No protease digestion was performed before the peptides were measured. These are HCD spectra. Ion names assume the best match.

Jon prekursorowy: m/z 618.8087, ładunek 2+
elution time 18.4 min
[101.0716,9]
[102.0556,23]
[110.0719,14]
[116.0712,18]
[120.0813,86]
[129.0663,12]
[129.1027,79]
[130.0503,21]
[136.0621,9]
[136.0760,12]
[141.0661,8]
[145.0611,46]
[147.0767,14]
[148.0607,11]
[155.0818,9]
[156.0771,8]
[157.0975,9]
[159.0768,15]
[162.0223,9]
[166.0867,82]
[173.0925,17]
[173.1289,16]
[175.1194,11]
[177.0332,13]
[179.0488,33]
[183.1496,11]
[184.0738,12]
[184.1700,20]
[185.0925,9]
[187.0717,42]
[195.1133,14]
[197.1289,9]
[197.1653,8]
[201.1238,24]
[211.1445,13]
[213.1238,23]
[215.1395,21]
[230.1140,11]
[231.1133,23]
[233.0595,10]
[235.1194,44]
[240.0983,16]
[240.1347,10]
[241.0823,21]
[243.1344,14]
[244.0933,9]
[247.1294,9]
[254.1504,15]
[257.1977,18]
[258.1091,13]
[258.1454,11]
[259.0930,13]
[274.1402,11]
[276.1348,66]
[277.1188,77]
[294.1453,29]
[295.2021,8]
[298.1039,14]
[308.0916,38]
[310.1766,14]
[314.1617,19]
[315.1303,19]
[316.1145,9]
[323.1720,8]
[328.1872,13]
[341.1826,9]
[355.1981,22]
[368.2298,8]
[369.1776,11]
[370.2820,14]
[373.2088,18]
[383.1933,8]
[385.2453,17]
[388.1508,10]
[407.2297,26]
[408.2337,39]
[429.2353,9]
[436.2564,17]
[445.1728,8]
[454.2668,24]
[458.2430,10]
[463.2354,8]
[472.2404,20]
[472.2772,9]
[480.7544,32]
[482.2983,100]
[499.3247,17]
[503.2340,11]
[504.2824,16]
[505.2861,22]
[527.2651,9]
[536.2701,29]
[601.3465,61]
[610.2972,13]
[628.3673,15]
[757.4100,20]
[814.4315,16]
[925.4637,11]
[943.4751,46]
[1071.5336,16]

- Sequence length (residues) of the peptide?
  A total of 10 residues.

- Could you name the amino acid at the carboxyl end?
  It is phenylalanine (F).

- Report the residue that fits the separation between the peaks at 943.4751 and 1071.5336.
  Gap 128.0585: glutamine (Q), residue mass 128.0586.

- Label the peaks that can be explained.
  b4-NH3 482.30
F immonium 120.08
y1 166.09
y2-NH3 277.12
y2-H2O 276.13
b8 943.48
y2 294.15
b9^2 536.27
E immonium 102.06
b6 757.41
b8^2 472.24
int(GEQ) 315.13
b2 257.20
b4 499.32
b9 1071.53
b7 814.43
b5 628.37
b3 370.28
int(EEG-H2O) 298.10
prec-NH3^2 610.30
b8-H2O 925.46
b9-H2O^2 527.27
Q immonium 101.07
int(EEG) 316.11
b8-H2O^2 463.24

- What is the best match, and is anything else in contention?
  KKLEEEGEQF - 99%

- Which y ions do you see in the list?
  y1 and y2.

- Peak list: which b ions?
  b2, b3, b4, b5, b6, b7, b8 and b9.

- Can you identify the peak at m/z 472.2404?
  The annotation at m/z 472.2404 is b8^2, which stands for the first 8 residues (KKLEEEGE), charge 2+.